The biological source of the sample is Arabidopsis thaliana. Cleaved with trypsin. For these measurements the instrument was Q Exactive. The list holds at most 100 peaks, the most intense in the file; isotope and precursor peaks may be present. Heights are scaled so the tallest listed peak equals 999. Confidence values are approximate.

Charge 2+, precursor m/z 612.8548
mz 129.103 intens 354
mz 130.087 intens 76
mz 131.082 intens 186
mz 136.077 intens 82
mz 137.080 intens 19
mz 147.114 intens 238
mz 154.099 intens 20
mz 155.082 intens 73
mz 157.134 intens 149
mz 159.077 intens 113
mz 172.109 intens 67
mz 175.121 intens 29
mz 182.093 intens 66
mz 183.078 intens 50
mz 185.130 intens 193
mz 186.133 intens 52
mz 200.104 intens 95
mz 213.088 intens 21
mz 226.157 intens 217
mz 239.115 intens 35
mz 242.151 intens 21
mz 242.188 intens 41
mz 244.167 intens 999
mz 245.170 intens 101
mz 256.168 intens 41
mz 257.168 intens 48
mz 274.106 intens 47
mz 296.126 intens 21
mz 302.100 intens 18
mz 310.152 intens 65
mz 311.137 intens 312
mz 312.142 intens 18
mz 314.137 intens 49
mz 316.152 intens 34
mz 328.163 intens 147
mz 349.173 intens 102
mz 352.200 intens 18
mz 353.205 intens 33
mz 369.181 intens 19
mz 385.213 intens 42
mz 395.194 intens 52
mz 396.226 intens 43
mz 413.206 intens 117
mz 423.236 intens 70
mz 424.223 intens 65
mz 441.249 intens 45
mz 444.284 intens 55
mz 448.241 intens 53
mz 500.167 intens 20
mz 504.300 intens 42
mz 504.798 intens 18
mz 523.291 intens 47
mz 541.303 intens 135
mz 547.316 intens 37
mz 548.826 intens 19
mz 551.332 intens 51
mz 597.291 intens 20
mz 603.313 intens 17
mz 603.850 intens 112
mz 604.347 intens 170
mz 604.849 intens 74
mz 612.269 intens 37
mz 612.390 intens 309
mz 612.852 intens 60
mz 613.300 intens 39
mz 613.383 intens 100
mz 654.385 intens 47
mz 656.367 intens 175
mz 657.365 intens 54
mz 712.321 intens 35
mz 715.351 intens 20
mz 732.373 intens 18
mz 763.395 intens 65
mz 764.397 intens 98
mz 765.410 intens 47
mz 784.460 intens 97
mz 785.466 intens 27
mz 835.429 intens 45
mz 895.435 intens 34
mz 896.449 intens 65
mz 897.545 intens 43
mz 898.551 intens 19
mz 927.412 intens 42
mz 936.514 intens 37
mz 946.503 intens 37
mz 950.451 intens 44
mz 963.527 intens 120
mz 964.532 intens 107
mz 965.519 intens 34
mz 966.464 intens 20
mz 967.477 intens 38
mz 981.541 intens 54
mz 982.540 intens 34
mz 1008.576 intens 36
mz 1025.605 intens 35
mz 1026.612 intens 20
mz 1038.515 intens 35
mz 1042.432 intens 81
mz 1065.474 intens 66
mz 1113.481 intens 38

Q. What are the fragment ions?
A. [(129.103, "y1-H2O"), (130.087, "y1-NH3"), (147.114, "y1"), (172.109, "a2"), (182.093, "b2-H2O"), (183.078, "b2-NH3"), (200.104, "b2"), (213.088, "internal PD"), (226.157, "y2-H2O"), (242.151, "internal QL"), (242.188, "internal LK"), (244.167, "y2"), (245.170, "y2 isotope"), (296.126, "internal PDT-H2O"), (310.152, "b3-H2O"), (311.137, "b3-NH3"), (312.142, "b3-NH3 isotope"), (314.137, "internal PDT"), (316.152, "internal DTV"), (328.163, "b3"), (413.206, "internal PDTV"), (423.236, "b4-H2O"), (424.223, "b4-NH3"), (441.249, "b4"), (444.284, "y4"), (504.300, "y9-H2O++"), (504.798, "y9-H2O++ isotope"), (541.303, "y5-H2O"), (548.826, "y10++"), (551.332, "b5-H2O"), (603.850, "precursor-H2O++"), (604.347, "precursor-NH3++"), (604.849, "precursor-NH3++ isotope"), (612.852, "precursor++"), (656.367, "y6"), (657.365, "y6 isotope"), (764.397, "b7-NH3"), (784.460, "y7"), (785.466, "y7 isotope"), (897.545, "y8"), (898.551, "y8 isotope"), (963.527, "b9-H2O"), (964.532, "b9-H2O isotope"), (981.541, "b9"), (982.540, "b9 isotope"), (1008.576, "y9-NH3"), (1025.605, "y9"), (1026.612, "y9 isotope")]

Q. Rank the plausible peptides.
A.
* QAQLKPDTVPK | 99%

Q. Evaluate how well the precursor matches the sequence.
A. m/z calculated: 612.8510. Resulting error: +6.2 ppm.

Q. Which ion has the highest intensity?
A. m/z 244.167 is y2: the last 2 residues (PK), charge 1+.

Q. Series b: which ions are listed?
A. b2, b3, b4 and b9.